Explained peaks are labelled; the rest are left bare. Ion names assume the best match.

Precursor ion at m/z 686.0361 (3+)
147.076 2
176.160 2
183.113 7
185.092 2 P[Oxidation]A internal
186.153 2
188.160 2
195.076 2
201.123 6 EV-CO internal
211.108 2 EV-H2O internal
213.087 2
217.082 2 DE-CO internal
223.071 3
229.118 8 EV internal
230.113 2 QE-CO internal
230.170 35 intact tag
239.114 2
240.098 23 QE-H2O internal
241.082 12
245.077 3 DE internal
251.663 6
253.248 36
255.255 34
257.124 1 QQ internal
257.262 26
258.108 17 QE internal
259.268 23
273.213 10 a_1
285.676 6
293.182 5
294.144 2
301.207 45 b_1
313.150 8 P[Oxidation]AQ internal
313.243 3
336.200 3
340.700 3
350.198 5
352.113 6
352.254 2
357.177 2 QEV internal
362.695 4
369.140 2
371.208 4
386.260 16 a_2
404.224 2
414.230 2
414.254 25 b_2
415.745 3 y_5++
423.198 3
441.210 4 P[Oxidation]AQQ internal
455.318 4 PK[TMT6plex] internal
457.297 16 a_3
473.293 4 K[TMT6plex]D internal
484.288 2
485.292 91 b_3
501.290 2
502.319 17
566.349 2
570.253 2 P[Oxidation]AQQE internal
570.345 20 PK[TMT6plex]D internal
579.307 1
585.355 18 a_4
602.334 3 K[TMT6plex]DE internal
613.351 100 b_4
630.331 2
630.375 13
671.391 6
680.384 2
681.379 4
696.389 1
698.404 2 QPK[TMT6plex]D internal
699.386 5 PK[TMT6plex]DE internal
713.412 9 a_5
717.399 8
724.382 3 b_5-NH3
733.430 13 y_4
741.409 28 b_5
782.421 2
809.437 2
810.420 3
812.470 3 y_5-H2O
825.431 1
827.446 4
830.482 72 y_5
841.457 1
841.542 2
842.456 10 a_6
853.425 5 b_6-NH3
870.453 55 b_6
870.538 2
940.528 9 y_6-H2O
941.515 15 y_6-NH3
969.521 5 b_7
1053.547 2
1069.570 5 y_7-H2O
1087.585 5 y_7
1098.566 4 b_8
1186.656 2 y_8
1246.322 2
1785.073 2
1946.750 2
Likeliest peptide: [TMT6plex]-AP[Oxidation]AQQEVEQPK[TMT6plex]DEL
Conf.: good, 90%
PTMs: a TMT 6/10/11-plex tag on the N-terminus, oxidation on P2 and a TMT 6/10/11-plex tag on K11
Molecular formula: C83[13C]8H148N20[15N]2O31
Precursor error: -1.2 ppm
Share of listed intensity explained: 71%
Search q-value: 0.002
From protein: Protein disulfide-isomerase (KIW84_052612, A0A9D4WP68)
Protein positions: 497-510

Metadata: The sample was taken from Lathyrus oleraceus subsp. oleraceus. Proteolytic enzyme: trypsin. MS/MS acquired on Q Exactive.